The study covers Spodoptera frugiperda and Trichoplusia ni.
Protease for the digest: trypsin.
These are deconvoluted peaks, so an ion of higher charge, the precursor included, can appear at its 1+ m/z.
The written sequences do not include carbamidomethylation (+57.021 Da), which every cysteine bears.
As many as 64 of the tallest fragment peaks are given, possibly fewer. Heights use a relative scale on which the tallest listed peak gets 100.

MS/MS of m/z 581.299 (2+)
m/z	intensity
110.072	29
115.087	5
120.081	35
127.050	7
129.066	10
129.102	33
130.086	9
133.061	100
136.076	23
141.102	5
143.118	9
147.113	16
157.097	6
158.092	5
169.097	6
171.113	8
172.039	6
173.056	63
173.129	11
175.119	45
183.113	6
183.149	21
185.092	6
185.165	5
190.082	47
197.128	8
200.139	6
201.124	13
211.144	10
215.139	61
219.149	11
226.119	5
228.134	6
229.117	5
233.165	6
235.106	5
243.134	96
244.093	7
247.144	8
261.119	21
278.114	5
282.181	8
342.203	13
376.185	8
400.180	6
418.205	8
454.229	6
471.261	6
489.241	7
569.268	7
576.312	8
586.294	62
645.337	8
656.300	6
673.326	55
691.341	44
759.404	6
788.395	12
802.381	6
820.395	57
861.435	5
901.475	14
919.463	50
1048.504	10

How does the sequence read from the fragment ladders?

A neutral mass of 1160.583 Da follows from the precursor at m/z 581.299 with charge 2+.

y ladder (C-terminus first), start = water + proton (19.018):
y1 175.119: +156.101 = R
y? 418.205: +243.086 = possibly D + Q, or E + N, or G + W
y? 489.241: +71.036 = A
y? 586.294: +97.053 = P
y? 673.326: +87.032 = S
y? 820.395: +147.069 = F
y? 919.463: +99.068 = V
y? 1048.504: +129.041 = E
Between the last y ion and the whole peptide (MH+): 113.09 = L/I

b ions read from the N-terminal end; the starting point is a proton (1.007):
b2 243.134: +242.127 = possibly E + L/I, or K + N
b3 342.203: +99.069 = V

From these steps alone: LEVFSPA[243.086]R. Each L may be isoleucine.

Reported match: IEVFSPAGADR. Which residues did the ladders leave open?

243.086 Da is GAD, whose residues add up to 243.086.
Its calculated mass is 1160.583 Da, and the precursor gives 1160.583.

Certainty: 0.99
Labelled peaks: 120.081 [Imm-F], 129.066 [int. AG], 141.102 [int. PA-28], 157.097 [int. SP-28], 158.092 [y(1)-17], 169.097 [int. PA], 175.119 [y(1)], 185.092 [int. SP], 201.124 [int. EV-28], 215.139 [a(2)], 219.149 [int. VF-28], 226.119 [int. PAG], 229.117 [int. EV], 235.106 [int. FS], 243.134 [b(2)], 244.093 [int. GAD], 247.144 [int. VF], 342.203 [b(3)], 376.185 [int. EVF], 418.205 [y(4)], 471.261 [b(4)-18], 489.241 [y(5)], 569.268 [y(6)-17], 586.294 [y(6)], 656.300 [y(7)-17], 673.326 [y(7)], 802.381 [y(8)-18], 820.395 [y(8)], 919.463 [y(9)], 1048.504 [y(10)]